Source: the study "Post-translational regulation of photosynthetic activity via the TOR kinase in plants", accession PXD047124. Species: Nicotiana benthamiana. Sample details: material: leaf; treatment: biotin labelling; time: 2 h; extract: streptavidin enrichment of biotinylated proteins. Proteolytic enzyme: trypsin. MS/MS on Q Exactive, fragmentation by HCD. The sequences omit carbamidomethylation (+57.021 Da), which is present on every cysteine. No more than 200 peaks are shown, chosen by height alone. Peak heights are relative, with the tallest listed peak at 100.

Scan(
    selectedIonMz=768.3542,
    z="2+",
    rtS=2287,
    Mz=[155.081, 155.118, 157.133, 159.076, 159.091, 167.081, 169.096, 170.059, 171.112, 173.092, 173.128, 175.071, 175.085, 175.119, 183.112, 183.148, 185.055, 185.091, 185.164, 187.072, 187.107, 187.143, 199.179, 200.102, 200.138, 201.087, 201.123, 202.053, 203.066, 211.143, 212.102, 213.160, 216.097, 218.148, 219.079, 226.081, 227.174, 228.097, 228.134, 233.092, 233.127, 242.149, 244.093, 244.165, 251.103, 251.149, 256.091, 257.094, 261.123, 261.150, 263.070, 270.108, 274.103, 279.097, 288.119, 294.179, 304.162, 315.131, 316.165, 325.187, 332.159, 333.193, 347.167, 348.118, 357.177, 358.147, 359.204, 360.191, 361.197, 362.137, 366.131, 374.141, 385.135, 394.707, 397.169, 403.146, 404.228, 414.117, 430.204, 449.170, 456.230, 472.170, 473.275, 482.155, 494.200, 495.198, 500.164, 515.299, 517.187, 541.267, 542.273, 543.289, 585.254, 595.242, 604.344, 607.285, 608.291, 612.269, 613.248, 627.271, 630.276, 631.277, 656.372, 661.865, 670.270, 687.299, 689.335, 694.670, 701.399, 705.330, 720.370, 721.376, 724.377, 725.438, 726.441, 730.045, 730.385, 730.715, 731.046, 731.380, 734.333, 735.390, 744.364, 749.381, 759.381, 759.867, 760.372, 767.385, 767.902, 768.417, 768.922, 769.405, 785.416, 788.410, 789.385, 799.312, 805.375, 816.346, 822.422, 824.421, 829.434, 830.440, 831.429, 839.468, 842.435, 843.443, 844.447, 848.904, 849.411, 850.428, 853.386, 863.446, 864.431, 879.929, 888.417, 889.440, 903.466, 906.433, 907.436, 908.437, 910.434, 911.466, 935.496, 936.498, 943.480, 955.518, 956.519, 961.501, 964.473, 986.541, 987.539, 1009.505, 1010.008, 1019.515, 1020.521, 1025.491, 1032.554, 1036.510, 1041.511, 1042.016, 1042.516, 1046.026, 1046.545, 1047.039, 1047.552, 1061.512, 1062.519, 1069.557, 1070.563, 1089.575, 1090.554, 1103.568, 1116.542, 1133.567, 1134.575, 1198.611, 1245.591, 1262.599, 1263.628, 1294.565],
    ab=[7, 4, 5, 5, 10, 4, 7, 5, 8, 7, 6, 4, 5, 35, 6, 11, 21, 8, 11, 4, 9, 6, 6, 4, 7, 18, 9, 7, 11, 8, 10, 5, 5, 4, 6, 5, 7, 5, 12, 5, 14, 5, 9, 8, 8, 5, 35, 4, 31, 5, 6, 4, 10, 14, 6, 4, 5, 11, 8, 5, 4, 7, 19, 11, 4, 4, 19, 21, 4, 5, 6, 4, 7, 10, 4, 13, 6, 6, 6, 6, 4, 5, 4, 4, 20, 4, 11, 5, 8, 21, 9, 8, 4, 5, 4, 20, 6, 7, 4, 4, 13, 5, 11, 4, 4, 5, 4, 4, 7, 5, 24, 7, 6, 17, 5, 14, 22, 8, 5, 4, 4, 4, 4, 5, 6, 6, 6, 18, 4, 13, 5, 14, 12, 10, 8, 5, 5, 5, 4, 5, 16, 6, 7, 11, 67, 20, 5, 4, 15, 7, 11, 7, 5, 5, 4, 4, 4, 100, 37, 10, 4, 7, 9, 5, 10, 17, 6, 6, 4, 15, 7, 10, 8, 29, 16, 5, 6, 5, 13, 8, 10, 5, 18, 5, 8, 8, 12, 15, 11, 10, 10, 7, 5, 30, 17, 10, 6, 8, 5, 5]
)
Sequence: DSAENLGELLM(ox)GDR
Estimated confidence: confident, 99%
Mods: oxidation on M11
Elemental formula: C61H102N18O26S
Monoisotopic mass: 1534.6933 Da
Bonds covered: 11 of 13
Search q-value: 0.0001
Observed mass: 1534.694 Da
Order not fixed by the main ion series: D1-S2, G12-D13
Interpreted peaks:
y_1+ 175.119
y_3+ 347.167
y_4+ 494.200
y_5+ 607.285
y_6+ 720.370
y_7+ 849.411
y_8+ 906.433
y_9+ 1019.515
y_10+ 1133.567
y_11+ 1262.599
b_2+ 203.066
b_3+ 274.103
b_4+ 403.146
b_5+ 517.187
b_6+ 630.276
b_7+ 687.299
y_4-CH4SO+ 430.204
y_5-CH4SO+ 543.289
y_6-CH4SO+ 656.372
y_7-CH4SO+ 785.416
y_8-CH4SO+ 842.435
y_8-H2O+ 888.417
y_9-CH4SO+ 955.518
y_10-CH4SO+ 1069.557
y_10-NH3+ 1116.542
y_11-CH4SO+ 1198.611
b_2-H2O+ 185.055
b_3-H2O+ 256.091
b_4-H2O+ 385.135
b_5-NH3+ 500.164
b_6-NH3+ 613.248
b_7-NH3+ 670.270
b_8-NH3+ 799.312
a_2+ 175.071
int SAE-H2O 270.108
int SAE 288.119
int AEN 315.131
int ENL 357.177
b_3-H2O+ M+1 257.094
y_5+ M+1 608.291
b_6+ M+1 631.277
y_6+ M+1 721.376
y_8-CH4SO+ M+1 843.443
y_8-CH4SO+ M+2 844.447
y_8+ M+1 907.436
y_8+ M+2 908.437
y_9-CH4SO+ M+1 956.519
y_9+ M+1 1020.521
y_10-CH4SO+ M+1 1070.563
y_10+ M+1 1134.575